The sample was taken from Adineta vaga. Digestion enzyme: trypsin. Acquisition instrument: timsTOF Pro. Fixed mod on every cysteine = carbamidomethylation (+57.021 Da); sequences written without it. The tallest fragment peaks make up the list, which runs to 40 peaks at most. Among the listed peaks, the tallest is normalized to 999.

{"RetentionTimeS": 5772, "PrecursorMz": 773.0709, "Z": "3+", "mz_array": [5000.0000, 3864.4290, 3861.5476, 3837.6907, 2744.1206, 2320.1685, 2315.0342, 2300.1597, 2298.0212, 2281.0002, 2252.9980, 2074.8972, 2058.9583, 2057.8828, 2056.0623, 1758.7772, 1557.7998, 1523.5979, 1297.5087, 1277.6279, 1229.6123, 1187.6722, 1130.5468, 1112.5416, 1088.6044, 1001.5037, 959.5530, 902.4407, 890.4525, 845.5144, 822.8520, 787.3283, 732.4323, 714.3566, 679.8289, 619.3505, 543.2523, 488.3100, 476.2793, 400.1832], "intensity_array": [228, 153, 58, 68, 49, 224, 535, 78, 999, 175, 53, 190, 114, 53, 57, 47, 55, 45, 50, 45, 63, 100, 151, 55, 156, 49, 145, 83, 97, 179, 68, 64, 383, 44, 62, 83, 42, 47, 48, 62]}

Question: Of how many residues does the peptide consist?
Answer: Residues: 20.

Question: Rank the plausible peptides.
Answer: WKGENVSTVEVENILMDILK
Match probability: 90%
Competing matches: nothing close

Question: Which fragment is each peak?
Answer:
int. GENV	400.1832
y4+	488.3100
y5+	619.3505
b12++	679.8289
b6+	714.3566
y6+	732.4323
y7+	845.5144
b8+	902.4407
y8+	959.5530
b9+	1001.5037
y9+	1088.6044
b10-H2O+	1112.5416
b10+	1130.5468
y10+	1187.6722
b11+	1229.6123

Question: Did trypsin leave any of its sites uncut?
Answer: 1 left uncut: after K2.